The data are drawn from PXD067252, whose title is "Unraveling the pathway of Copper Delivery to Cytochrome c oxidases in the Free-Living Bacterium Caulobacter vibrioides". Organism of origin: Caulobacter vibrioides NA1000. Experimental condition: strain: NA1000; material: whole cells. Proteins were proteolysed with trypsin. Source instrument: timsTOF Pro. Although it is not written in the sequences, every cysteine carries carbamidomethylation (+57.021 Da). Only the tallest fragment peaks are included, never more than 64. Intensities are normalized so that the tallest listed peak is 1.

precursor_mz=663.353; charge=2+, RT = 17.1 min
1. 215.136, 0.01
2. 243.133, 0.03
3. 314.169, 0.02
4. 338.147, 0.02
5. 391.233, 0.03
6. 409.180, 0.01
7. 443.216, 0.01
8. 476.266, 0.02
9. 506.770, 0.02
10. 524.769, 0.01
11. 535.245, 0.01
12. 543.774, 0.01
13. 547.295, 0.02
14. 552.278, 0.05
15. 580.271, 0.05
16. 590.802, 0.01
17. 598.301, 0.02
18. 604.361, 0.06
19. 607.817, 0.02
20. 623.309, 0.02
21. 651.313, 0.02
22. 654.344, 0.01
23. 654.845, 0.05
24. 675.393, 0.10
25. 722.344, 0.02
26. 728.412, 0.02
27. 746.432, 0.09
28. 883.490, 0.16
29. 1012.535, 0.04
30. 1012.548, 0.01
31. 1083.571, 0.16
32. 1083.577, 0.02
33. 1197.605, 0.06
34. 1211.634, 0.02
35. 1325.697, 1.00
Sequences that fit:
1. IEAEHAAGRPFK, 99%
Modifications: none | Theoretical neutral mass: 1324.6888 Da | Share of listed intensity explained: 89% | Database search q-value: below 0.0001 | Measured neutral mass: 1324.691 Da | Order taken from the database: I1-E2, G8-R9, P10-K12
Assignments:
215.136	a2
243.133	b2
314.169	b3
338.147	int(AEH)
391.233	y3
409.180	int(AEHA)
443.216	b4
506.770	y9^2+
552.278	a5
580.271	b5
598.301	y11-17^2+
604.361	y5
651.313	b6
654.344	p-18^2+
654.845	p-17^2+
675.393	y6
722.344	b7
746.432	y7
883.490	y8
1012.535	y9
1083.571	y10
1325.697	p